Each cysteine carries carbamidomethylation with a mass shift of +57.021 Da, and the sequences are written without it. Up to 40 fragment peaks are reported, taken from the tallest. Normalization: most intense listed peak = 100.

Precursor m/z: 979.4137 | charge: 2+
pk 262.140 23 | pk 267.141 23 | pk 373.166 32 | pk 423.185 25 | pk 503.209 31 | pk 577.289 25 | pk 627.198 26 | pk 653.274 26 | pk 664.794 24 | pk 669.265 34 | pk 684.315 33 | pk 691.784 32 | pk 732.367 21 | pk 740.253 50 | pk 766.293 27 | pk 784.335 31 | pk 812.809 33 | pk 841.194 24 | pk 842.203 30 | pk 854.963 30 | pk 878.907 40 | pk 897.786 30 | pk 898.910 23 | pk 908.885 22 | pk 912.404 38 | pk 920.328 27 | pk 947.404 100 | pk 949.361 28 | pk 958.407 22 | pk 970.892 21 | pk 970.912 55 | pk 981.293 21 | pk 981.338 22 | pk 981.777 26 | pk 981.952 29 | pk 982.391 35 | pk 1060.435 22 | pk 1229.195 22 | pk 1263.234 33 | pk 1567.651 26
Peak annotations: 262.140 -> y2; 669.265 -> y5; 912.404 -> y7; 1567.651 -> b14; 784.335 -> b14²⁺; 373.166 -> y3-H2O; 970.912 -> p-NH3²⁺
Proposed sequence: AASQTM[Oxidation]PNTQDKDYEDK (0.90)
Modifications: oxidation on M6; Molecular formula: C79H124N22O34S; Mass error: -12.4 ppm; Explained intensity: 20%; Neutral mass: 1956.813 Da

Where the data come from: Sample conditions: organism: Macaca fascicularis; material: sperm. Digestion protease: trypsin. Data acquired on timsTOF Pro.